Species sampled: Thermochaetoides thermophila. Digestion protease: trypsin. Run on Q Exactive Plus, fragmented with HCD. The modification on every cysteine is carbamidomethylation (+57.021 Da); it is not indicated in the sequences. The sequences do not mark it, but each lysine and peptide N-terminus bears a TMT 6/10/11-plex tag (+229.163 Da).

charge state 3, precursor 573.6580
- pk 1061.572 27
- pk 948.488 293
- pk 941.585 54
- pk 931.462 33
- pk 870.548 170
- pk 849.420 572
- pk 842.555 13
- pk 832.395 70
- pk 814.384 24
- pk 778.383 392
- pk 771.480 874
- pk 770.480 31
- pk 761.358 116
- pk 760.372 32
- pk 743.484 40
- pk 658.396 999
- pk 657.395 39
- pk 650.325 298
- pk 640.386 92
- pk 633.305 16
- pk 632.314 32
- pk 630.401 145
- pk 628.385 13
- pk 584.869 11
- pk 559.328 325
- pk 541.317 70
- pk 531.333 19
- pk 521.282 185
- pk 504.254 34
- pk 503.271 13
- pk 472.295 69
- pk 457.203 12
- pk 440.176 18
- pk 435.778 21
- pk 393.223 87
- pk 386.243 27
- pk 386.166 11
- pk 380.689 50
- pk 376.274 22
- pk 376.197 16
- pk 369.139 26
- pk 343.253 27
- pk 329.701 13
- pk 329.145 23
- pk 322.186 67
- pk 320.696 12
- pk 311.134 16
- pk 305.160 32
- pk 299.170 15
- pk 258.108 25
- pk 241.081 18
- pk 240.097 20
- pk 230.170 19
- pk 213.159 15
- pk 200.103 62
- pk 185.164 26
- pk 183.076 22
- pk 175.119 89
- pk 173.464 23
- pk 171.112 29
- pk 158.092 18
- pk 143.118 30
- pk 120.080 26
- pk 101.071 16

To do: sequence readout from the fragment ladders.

The uncharged mass of the precursor at m/z 573.6580 (3+) is 1717.952 Da.

y series, C-terminal end first, starting from the mass of water plus a proton (19.018):
y1 175.119: +156.101 = R
y2 322.186: +147.067 = F
y3 393.223: +71.037 = A
y4 521.282: +128.059 = Q
y5 650.325: +129.043 = E
y6 778.383: +128.058 = Q
y7 849.420: +71.037 = A
y8 948.488: +99.068 = V
y9 1061.572: +113.084 = L/I
Subtract the last y ion from the whole peptide (MH+): 657.39 = an unresolved gap

Stepping through the b ions from the N-terminus, beginning from a proton (1.007):
b1 343.253: +342.246 = L/I with the terminal +229.16
b2 472.295: +129.042 = E
b3 559.328: +87.033 = S
b4 658.396: +99.068 = V
b5 771.480: +113.084 = L/I
b6 870.548: +99.068 = V
b7 941.585: +71.037 = A

Calculated mass 1717.957 Da; matched peptide LESVIVAQEQAFR. The steps do not tell L from I, so the letters chosen there are not shown by the ladders.

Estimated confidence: 99%
Explained peaks:
ion	m/z
immonium Q	101.071
immonium F	120.080
VA-28 internal	143.118
y1-17	158.092
VA internal	171.112
y1	175.119
VI-28 internal	185.164
AQ internal	200.103
VI internal	213.159
whole tag	230.170
QE-18 internal	240.097
QE internal	258.108
VAQ internal	299.170
y2-17	305.160
AQE-18 internal	311.134
y2	322.186
AQE internal	329.145
b1	343.253
y3-17	376.197
y6-18^2	380.689
QEQ internal	386.166
y3	393.223
AQEQ internal	457.203
b2	472.295
y4-18	503.271
y4-17	504.254
y4	521.282
a3	531.333
b3-18	541.317
b3	559.328
a4	630.401
y5-18	632.314
b4-18	640.386
y5	650.325
b4	658.396
a5	743.484
y6-18	760.372
y6-17	761.358
b5	771.480
y6	778.383
y7-17	832.395
a6	842.555
y7	849.420
b6	870.548
y8-17	931.462
b7	941.585
y8	948.488
y9	1061.572